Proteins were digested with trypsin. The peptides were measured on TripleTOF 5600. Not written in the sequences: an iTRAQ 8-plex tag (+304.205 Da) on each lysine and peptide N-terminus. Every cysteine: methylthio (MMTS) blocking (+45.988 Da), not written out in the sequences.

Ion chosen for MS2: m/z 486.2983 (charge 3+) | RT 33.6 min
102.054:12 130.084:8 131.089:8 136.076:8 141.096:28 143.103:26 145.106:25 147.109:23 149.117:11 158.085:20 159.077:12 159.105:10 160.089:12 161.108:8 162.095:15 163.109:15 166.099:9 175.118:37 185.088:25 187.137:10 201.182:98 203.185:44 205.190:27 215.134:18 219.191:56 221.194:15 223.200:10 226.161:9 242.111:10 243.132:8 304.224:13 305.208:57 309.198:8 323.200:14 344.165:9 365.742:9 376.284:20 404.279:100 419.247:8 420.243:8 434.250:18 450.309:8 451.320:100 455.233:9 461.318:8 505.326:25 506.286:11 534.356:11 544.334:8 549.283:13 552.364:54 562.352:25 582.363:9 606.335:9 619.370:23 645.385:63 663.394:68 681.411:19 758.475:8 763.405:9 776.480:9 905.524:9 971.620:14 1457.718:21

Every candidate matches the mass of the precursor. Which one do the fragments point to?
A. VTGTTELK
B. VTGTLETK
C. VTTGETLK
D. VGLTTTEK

B. Ion types: b and y; matched: 6 for A, 10 for B, 5 for C and 5 for D.

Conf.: 0.99
Assignments: 451.32 = y1 +K, 226.16 = y1(2+), 552.36 = y2 +T, 681.41 = y3 +E, 404.28 = b1 +V, 505.33 = b2 +T, 562.35 = b3 +G, 663.39 = b4 +T, 776.48 = b5 +L, 905.52 = b6 +E, 544.33 = b3-H2O, 645.39 = b4-H2O, 758.48 = b5-H2O, 376.28 = a1, 534.36 = a3, 102.05 = immonium E